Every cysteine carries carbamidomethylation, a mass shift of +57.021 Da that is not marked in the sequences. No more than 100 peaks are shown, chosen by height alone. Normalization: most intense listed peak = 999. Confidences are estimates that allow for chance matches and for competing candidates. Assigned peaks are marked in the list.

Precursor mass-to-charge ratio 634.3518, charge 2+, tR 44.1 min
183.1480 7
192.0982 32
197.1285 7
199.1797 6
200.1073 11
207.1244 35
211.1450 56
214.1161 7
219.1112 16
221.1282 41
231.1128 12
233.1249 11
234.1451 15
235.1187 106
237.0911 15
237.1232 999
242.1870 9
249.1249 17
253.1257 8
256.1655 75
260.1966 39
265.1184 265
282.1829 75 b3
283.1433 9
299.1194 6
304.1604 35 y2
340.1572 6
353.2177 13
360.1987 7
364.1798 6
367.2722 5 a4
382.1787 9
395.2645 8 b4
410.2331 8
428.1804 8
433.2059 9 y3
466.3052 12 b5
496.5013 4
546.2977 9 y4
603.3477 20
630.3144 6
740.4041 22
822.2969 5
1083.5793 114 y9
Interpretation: LAPLAQQLEER
ID confidence: very likely
Mass error: -3.3 ppm
Intensity explained: 12%
Backbone bonds with an ion: 7 of 10
Source protein: Apolipoprotein A-IV (LOC125182720, A0A8B9EF10)
Residues: 289-299
Order not shown by the fragments: L1-A2, E10-R11

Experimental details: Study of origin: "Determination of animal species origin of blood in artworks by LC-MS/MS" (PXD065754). Sample details: extract: tryptic peptide digest. The enzyme used for digestion was trypsin. The peptides were measured on timsTOF HT.